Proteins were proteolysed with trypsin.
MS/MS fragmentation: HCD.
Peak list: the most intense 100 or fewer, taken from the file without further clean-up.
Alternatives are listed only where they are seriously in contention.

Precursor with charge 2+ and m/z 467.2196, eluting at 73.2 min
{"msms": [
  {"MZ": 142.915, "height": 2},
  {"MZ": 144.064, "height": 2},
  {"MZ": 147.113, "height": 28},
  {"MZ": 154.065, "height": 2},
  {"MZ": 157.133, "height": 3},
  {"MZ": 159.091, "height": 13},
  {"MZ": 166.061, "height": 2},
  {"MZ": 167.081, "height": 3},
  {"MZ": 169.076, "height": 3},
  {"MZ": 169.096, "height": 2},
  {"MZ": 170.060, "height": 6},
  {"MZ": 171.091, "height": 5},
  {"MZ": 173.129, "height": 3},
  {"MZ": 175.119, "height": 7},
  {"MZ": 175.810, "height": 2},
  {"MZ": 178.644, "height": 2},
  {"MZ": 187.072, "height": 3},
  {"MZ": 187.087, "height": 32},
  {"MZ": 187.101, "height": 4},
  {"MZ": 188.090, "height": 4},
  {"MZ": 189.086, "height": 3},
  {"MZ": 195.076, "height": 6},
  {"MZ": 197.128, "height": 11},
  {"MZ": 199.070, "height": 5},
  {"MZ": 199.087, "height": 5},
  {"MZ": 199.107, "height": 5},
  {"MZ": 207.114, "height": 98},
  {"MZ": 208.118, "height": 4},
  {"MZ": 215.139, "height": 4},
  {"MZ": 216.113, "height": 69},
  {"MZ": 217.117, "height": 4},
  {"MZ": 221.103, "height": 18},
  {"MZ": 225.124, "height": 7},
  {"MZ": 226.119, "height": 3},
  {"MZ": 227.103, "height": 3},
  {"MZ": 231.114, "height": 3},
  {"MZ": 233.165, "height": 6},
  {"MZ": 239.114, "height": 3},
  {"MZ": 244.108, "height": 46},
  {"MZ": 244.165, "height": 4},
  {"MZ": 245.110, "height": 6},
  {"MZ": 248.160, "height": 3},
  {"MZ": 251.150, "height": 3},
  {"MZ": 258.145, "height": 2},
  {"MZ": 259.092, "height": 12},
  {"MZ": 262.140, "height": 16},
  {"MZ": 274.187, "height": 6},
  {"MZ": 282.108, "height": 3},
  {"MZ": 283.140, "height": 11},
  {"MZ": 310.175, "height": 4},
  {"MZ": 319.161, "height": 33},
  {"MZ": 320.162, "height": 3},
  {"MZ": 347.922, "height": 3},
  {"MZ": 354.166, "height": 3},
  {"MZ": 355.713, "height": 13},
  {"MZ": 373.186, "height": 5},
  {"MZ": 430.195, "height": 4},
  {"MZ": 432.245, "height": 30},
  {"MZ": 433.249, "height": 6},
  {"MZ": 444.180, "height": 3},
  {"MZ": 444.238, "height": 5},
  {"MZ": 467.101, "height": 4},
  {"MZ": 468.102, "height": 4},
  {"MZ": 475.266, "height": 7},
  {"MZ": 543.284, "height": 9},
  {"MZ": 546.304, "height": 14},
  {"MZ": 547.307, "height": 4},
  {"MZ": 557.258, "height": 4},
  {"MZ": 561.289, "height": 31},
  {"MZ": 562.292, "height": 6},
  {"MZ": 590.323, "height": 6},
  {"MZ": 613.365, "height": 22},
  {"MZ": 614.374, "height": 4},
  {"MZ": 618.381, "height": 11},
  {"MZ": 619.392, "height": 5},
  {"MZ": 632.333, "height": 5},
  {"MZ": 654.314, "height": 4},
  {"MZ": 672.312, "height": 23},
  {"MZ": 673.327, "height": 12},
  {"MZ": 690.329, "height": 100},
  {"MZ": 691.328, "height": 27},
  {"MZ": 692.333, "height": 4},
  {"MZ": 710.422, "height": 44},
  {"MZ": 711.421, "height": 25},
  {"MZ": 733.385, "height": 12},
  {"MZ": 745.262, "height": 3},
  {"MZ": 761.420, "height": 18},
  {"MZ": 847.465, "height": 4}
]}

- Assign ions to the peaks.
  147.113 y(1), 159.091 Imm-W, 216.113 a(2), 217.117 a(2) M+1, 244.108 b(2), 245.110 b(2) M+1, 259.092 int EE, 262.140 y(2), 319.161 y(3), 320.162 y(3) M+1, 430.195 y(7)-NH3++, 432.245 y(4), 433.249 y(4) M+1, 561.289 y(5), 562.292 y(5) M+1, 690.329 y(6), 691.328 y(6) M+1, 692.333 y(6) M+2

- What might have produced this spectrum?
  GWEELGDK
Probability correct: 99%

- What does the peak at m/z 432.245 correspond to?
  The ion at m/z 432.245 is y(4), corresponding to the last 4 residues (LGDK), charge 1+.

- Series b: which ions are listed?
  b2.

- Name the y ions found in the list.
  y1, y2, y3, y4, y5 and y6.